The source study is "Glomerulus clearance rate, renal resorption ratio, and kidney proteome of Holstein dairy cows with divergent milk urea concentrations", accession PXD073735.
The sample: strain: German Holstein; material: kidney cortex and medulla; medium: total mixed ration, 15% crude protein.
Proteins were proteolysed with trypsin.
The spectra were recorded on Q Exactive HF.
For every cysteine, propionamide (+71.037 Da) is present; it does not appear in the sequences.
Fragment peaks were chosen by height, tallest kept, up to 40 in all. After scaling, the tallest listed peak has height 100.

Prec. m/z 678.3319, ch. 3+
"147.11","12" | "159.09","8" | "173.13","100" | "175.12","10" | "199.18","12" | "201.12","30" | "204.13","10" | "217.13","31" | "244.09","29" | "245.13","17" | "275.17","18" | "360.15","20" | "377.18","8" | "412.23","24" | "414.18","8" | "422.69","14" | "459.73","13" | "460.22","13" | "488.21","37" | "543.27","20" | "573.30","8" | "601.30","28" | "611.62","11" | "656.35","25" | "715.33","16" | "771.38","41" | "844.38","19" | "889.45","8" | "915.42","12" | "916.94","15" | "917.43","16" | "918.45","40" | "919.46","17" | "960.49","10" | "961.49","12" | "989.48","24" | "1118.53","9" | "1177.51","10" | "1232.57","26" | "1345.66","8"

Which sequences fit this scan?
SLPFDQINEAFDLMHAGK
Estimated confidence: 99%

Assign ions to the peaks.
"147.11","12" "y(1)" | "159.09","8" "?" | "173.13","100" "a(2)" | "175.12","10" "?" | "199.18","12" "?" | "201.12","30" "b(2)" | "204.13","10" "y(2)" | "217.13","31" "internal-PF-CO" | "244.09","29" "internal-DQ" | "245.13","17" "internal-PF" | "275.17","18" "y(3)" | "360.15","20" "internal-PFD" | "377.18","8" "?" | "412.23","24" "y(4)" | "414.18","8" "?" | "422.69","14" "?" | "459.73","13" "y(8)^2" | "460.22","13" "?" | "488.21","37" "internal-PFDQ" | "543.27","20" "y(5)" | "573.30","8" "?" | "601.30","28" "internal-PFDQI" | "611.62","11" "y(16)^3" | "656.35","25" "y(6)" | "715.33","16" "?" | "771.38","41" "y(7)" | "844.38","19" "?" | "889.45","8" "?" | "915.42","12" "b(16)^2" | "916.94","15" "y(16)^2" | "917.43","16" "?" | "918.45","40" "y(8)" | "919.46","17" "?" | "960.49","10" "?" | "961.49","12" "?" | "989.48","24" "y(9)" | "1118.53","9" "y(10)" | "1177.51","10" "?" | "1232.57","26" "y(11)" | "1345.66","8" "y(12)"